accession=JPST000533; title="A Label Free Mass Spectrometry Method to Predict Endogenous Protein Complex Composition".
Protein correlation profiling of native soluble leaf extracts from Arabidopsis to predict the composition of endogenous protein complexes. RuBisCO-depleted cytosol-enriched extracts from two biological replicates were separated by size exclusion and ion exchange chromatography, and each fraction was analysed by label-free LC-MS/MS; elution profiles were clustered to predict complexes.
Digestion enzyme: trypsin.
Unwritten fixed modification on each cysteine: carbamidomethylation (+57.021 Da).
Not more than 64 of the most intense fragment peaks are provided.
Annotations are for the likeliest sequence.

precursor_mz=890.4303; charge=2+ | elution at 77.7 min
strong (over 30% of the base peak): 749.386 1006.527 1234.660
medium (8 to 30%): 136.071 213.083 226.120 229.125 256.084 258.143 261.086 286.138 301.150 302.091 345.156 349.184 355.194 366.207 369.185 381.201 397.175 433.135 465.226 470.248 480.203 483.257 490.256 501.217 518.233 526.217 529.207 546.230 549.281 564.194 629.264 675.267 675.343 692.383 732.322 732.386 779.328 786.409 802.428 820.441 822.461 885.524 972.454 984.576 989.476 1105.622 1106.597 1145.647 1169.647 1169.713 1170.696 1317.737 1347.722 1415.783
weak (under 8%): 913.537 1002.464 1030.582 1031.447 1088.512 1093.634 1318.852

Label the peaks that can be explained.
y6 (692.38) | y7 (749.39) | y8 (820.44) | y9 (1006.53) | y12 (1347.72) | b2 (261.09) | b4 (433.14) | b5 (546.23) | b6 (675.27) | b9 (1031.45) | y6-NH3 (675.34) | y7-NH3 (732.39) | y8-H2O (802.43) | y9-NH3 (989.48) | a5 (518.23) | int. AGP (226.12)

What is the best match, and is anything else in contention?
MEGDLEVWAGPLSGYR (99%)

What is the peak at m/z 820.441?
m/z 820.441 represents y8, namely the last 8 residues (AGPLSGYR), charge 1+.

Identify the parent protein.
Alpha-galactosidase 1 (AGAL1, Q9FT97), residues 328 to 343 (not unique: other genes encoding it, 1).

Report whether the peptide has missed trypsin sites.
None were missed.